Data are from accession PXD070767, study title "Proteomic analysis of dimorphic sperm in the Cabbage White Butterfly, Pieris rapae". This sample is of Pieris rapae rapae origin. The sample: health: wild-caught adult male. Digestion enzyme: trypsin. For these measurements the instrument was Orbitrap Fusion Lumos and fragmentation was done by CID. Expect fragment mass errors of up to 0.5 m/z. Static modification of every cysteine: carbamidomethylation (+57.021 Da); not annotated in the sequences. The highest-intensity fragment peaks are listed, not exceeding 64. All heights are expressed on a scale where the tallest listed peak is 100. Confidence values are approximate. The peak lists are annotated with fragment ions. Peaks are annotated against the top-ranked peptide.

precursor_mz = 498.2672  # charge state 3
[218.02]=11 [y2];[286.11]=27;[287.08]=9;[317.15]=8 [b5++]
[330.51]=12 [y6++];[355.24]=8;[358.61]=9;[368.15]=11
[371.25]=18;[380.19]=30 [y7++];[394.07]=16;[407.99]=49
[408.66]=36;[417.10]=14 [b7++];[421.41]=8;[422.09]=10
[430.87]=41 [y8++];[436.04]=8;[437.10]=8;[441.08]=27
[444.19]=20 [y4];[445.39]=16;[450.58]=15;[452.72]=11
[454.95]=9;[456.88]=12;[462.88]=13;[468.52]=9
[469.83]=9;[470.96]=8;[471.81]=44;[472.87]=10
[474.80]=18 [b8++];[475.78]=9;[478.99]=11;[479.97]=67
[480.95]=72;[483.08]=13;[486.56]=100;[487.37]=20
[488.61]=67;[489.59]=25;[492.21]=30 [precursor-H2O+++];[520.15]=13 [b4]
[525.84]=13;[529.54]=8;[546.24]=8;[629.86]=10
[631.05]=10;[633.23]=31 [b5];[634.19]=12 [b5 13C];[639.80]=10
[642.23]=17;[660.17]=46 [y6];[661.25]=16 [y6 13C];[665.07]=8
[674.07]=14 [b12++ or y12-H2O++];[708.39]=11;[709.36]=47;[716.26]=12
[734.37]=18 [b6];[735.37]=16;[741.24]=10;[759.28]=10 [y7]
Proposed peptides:
1) KYDLLTVDTPEAK	very strong, 99%
Mods: none; Monoisotopic mass: 1491.7821 Da; Backbone bonds with an ion: 7 of 12; Measured neutral mass: 1491.780 Da; Order not shown by the fragments: K1-L4, P10-E11, A12-K13